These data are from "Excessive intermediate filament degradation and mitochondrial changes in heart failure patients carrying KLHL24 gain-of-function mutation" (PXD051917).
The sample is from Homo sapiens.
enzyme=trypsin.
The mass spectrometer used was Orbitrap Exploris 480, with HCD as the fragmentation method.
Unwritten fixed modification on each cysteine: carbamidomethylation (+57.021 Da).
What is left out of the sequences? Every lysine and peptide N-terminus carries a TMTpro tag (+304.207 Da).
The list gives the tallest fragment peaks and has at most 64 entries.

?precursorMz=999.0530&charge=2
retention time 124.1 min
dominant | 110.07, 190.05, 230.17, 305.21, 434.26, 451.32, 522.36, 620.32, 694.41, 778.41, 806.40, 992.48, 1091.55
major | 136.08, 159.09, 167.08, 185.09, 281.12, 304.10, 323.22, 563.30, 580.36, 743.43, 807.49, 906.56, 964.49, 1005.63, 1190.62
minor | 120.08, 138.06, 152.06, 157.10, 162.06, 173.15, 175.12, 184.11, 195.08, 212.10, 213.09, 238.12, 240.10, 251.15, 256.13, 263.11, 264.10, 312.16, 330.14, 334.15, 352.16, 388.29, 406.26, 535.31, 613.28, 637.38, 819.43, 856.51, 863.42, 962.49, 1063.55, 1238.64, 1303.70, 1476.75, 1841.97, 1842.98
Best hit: EEGWWVVIGDAK - high
Modifications: only the fixed ones | Chemical formula: C81[13C]14H143N17[15N]4O25 | Error: -0.0 ppm | Bonds covered: 11 of 11 | Taxon: Homo sapiens | Neutral mass: 1996.091 Da | Order not fixed by the main ion series: none
Peak identities:
- imm W, 159.09
- intact tag, 305.21
- a1, 406.26
- b1, 434.26
- y1, 451.32
- y2, 522.36
- a2, 535.31
- b2, 563.30
- b3, 620.32
- y3, 637.38
- y4, 694.41
- a4, 778.41
- b4, 806.40
- y5, 807.49
- y6, 906.56
- a5, 964.49
- b5, 992.48
- y7, 1005.63
- a6, 1063.55
- b6, 1091.55
- b7, 1190.62
- b8, 1303.70